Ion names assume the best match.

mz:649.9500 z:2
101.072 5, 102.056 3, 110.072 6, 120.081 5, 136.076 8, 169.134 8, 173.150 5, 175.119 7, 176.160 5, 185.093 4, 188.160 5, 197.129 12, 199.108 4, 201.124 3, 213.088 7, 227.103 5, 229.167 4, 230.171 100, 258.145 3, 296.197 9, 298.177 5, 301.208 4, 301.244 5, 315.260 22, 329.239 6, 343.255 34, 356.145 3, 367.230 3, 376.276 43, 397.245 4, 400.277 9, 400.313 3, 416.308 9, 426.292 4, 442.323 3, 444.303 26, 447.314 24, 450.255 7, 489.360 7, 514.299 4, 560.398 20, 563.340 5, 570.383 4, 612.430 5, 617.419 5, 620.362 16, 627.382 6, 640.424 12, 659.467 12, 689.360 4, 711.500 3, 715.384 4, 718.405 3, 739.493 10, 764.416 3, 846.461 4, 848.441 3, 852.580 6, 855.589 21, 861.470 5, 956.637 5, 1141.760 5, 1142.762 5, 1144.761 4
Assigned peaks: 230.171 is tag ion | 376.276 is y1+ | 343.255 is b1+ | 444.303 is b2+ | 447.314 is y2+ | 315.260 is a1+ | 855.589 is y6+ | 560.398 is y3+ | 659.467 is y4+ | 197.129 is internal-PV | 640.424 is b4+ | 739.493 is b5+ | 296.197 is internal-PVV | 416.308 is a2+ | 169.134 is internal-PV-CO | 852.580 is b6+ | 956.637 is y7+ | 612.430 is a4+ | 298.177 is internal-TPV | 397.245 is internal-TPVV | 426.292 is b2-H2O+ | 199.108 is internal-TP | 711.500 is a5+
Assignment: (+229.16)-LTPVVLAK(+229.16) - 90%
Mods: a TMT 6/10/11-plex tag on the N-terminus and a TMT 6/10/11-plex tag on K8 | Molecular formula: C56[13C]8H113N11[15N]2O14 | Monoisotopic mass: 1297.8739 Da | Error: +8.9 ppm | Share of listed intensity explained: 66% | Bonds covered: 6 of 7 | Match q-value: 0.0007 | From protein: Dynactin subunit 2 (Dctn2, Q99KJ8) | Protein positions: 133-140 | Taxon: Mus musculus | Neutral mass: 1297.885 Da
Apparently also in the isolation window: (+229.16)-GYLGPEQLPDC(+57.02)LK(+229.16) (3+), giving 450.255 is b2+ | 489.360 is y2+ | 563.340 is b3+ | 620.362 is b4+ | 764.416 is y4+ | 846.461 is b6+ | 861.470 is y5+

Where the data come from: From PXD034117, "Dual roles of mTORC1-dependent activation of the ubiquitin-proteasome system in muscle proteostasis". The sample was obtained from Mus musculus. Sample details: material: skeletal muscle. Digestion protease: trypsin. Spectra from Q Exactive HF.